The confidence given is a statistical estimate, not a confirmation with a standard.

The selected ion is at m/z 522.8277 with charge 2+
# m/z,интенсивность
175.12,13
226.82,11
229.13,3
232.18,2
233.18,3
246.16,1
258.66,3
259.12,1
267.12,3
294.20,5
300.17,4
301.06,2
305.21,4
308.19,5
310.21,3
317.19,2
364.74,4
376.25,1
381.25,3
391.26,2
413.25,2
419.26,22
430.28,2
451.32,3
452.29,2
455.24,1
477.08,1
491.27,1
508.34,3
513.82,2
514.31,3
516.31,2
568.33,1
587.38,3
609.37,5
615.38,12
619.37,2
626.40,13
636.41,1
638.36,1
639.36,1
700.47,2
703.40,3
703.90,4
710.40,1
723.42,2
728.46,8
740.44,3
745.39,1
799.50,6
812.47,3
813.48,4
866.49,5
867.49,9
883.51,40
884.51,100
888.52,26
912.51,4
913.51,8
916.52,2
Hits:
- (tmtpro)-NPVLAAR: near certain, 99%
Molecular formula: C40[13C]7H82N12[15N]2O12; Theoretical neutral mass: 1043.6412 Da; Precursor mass error: -0.4 ppm; Explained intensity: 31%; Bond coverage: 6 of 6; Measured neutral mass: 1043.641 Da; Order taken from the database: none
Peak identities:
175.12 y1
229.13 y2-NH3
246.16 y2
300.17 y3-NH3
305.21 whole tag
310.21 int PVL
317.19 y3
381.25 int PVLA
391.26 a1
413.25 y4-NH3
419.26 b1
430.28 y4
452.29 int PVLAA
513.82 p-H2O(2+)
514.31 p-NH3(2+)
516.31 b2
587.38 a3
609.37 y6-NH3
615.38 b3
626.40 y6
700.47 a4
728.46 b4
799.50 b5

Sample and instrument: Protease: trypsin. Measured on Orbitrap Fusion Lumos.